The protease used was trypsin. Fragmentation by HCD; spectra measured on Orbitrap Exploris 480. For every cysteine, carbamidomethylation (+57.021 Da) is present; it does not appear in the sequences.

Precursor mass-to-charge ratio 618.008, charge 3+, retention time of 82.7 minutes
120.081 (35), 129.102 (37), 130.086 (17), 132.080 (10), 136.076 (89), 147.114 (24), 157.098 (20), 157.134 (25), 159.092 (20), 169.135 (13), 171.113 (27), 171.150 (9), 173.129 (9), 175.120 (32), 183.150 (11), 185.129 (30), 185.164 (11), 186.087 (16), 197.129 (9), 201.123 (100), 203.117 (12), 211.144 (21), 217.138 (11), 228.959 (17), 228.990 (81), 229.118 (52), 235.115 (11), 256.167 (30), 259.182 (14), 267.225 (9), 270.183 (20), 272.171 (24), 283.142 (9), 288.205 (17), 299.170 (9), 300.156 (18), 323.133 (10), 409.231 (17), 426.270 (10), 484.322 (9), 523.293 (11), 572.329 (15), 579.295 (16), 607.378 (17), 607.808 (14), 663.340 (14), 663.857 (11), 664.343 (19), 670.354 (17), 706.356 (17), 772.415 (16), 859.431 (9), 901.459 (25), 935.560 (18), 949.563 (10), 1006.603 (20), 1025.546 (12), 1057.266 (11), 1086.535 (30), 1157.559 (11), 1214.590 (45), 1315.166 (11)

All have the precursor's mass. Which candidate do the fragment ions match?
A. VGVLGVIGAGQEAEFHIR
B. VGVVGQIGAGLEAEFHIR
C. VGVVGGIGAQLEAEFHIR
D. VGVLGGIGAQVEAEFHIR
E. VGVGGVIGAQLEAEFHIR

Result: A, VGVLGVIGAGQEAEFHIR. Matched ions (b and y): 14 for A, 7 for B, 7 for C, 8 for D and 7 for E.

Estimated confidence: 0.99
Identified fragments:
  120.081 imm(F)
  129.102 a2
  157.098 b2
  175.120 y1
  186.087 internal-GAG
  256.167 b3
  270.183 internal-GVL
  288.205 y2
  299.170 internal-IGAG
  426.270 b5
  572.329 y4
  579.295 y10 2+
  607.808 y11 2+
  664.343 y12 2+
  772.415 y6
  901.459 y7
  1086.535 y9
  1157.559 y10
  1214.590 y11